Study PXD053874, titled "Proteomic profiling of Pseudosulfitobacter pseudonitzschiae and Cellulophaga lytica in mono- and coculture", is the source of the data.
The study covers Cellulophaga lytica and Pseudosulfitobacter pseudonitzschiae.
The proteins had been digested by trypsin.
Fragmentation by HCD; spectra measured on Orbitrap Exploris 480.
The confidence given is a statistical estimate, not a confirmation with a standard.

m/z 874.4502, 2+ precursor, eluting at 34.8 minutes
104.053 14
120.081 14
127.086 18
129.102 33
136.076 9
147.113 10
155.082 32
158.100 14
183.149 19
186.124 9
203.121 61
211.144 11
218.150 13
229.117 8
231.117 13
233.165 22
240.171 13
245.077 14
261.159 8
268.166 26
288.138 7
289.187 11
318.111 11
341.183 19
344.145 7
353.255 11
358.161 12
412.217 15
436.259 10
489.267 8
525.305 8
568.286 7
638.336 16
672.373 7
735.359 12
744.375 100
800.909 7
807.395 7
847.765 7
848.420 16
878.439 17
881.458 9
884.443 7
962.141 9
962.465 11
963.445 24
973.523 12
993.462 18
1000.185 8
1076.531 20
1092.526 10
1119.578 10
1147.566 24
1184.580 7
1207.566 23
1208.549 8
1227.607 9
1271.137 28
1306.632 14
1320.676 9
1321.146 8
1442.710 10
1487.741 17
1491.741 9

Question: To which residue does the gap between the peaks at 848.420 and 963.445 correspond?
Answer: Delta = 115.025; match: aspartate (D) (residue mass 115.027).

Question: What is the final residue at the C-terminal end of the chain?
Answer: K, lysine.

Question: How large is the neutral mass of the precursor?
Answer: The neutral mass is 1746.886 Da, from (m/z − 1.00728) × 2.

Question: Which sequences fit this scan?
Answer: FLPDKAIDLMDEAAAK (0.99)

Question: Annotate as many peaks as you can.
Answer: 147.113 y1; 218.150 y2; 289.187 y3; 489.267 y5; 848.420 y8; 963.445 y9; 1076.531 y10; 1147.566 y11; 638.336 y12++; 1487.741 y14; 744.375 y14++; 800.909 y15++; 261.159 b2; 672.373 b6; 129.102 y1-H2O; 233.165 a2; 341.183 internal-PDK; 412.217 internal-PDKA; 525.305 internal-PDKAI; 104.053 Imm-M; 120.081 Imm-F
Probable co-eluting peptide: MVGPIIDEVSSEYEGKAVVGKVDVDANQEFAAK, charge 4, m/z 874.44; its peaks: 231.117 b2; 288.138 b3; 436.259 y4; 807.395 y7; 878.439 y8; 993.462 y9; 1092.526 y10; 1207.566 y11; 1306.632 y12; 1491.741 y14